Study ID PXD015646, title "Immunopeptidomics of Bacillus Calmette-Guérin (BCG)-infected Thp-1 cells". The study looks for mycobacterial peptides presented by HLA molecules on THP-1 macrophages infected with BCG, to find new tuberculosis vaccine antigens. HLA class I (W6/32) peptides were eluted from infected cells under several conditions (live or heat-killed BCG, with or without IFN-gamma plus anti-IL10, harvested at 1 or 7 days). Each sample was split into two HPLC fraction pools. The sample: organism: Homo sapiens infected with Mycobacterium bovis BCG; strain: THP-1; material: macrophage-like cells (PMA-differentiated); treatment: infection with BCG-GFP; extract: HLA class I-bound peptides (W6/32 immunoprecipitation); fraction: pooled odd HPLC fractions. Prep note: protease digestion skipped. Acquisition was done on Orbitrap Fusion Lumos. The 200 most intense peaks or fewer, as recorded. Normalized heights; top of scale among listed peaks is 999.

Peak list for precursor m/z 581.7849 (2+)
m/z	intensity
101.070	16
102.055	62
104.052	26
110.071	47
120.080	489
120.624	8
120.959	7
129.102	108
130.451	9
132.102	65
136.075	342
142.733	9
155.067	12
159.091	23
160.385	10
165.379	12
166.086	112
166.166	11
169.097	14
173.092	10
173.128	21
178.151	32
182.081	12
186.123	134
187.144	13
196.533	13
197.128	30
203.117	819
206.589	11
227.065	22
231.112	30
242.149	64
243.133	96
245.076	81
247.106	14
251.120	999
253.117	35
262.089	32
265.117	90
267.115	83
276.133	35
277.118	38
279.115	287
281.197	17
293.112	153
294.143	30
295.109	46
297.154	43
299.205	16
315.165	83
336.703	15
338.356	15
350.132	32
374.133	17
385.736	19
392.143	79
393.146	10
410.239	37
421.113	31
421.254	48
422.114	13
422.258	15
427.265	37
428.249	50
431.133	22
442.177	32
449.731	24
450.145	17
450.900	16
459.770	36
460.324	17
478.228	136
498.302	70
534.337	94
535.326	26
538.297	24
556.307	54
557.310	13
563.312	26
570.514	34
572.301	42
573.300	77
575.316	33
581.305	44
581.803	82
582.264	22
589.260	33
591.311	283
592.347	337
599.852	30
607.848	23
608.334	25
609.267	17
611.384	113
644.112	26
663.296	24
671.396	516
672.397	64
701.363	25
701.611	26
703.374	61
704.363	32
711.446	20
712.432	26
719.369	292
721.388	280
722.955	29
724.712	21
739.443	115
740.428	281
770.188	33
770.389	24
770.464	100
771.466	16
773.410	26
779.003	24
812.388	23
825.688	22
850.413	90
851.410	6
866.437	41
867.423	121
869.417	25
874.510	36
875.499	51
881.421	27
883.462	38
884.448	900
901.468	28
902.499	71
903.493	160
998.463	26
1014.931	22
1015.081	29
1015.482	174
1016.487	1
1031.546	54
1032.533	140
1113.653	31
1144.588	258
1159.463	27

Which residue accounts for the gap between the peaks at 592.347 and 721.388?
Spacing 129.041 -> glutamate (E), residue mass 129.043.

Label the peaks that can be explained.
y1 (166.086), y2 (294.143), y4 (535.326), y5 (592.347), y6 (721.388), y7 (884.448), y8 (1015.482), b2 (279.115), b3 (442.177), b7 (869.417), y2-H2O (276.133), y2-NH3 (277.118), y5-NH3 (575.316), y6-H2O (703.374), y6-NH3 (704.363), y7-H2O (866.437), y7-NH3 (867.423), y8-NH3 (998.463), a2 (251.120), internal GK (186.123), internal LQ (242.149), internal YE-CO (265.117), internal MY-CO (267.115), internal YE (293.112), internal MY (295.109), internal EGK-H2O (297.154), internal GKL (299.205), internal EGK (315.165), internal YEG (350.132), internal GKLQ (427.265), internal EGKL (428.249), internal YEGK (478.228), immonium Q (101.070), immonium E (102.055), immonium M (104.052), immonium F (120.080), immonium Y (136.075), y8 iso1 (1016.487)

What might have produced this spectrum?
FMYEGKLQF (99%)

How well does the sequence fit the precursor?
m/z (calc) = 581.7837; error = +2.0 ppm.

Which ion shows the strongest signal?
At m/z 251.120 the ion is a2, which denotes the first 2 residues (FM), charge 1+, minus CO.

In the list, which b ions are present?
b2, b3 and b7.